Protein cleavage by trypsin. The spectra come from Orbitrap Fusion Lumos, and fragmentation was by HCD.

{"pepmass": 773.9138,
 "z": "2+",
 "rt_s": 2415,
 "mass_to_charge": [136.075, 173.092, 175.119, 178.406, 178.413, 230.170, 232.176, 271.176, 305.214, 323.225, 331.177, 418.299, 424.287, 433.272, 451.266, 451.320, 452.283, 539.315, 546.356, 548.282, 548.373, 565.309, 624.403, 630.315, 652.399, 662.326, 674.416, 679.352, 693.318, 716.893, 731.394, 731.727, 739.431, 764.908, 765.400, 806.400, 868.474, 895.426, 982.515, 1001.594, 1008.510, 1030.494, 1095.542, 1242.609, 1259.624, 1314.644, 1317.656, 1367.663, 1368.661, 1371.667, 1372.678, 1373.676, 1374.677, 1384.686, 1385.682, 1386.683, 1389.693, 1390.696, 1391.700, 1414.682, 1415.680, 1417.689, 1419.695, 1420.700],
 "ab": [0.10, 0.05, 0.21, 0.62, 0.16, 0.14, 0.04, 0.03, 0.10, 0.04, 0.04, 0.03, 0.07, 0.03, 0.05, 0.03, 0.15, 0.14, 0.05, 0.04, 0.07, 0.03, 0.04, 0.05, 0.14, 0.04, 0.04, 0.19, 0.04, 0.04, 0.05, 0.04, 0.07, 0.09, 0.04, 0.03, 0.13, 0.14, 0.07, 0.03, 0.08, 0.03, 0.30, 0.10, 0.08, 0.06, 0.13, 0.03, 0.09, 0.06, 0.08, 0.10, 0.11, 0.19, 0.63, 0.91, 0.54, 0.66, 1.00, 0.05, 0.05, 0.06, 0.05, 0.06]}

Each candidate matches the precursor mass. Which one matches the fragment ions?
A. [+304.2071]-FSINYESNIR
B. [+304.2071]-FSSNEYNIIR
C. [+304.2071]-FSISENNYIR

Candidate C, [+304.2071]-FSISENNYIR.

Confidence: firm, 99%
Fragment annotation:
* 136.08 = immonium Y
* 175.12 = y1+
* 271.18 = y2-NH3+
* 305.21 = whole tag
* 424.29 = a1+
* 451.27 = y3+
* 452.28 = b1+
* 539.32 = b2+
* 565.31 = y4+
* 624.40 = a3+
* 652.40 = b3+
* 662.33 = y5-NH3+
* 679.35 = y5+
* 739.43 = b4+
* 764.91 = parent-H2O++
* 765.40 = parent-NH3++
* 868.47 = b5+
* 895.43 = y7+
* 982.52 = b6+
* 1008.51 = y8+
* 1095.54 = y9+
* 1259.62 = b8+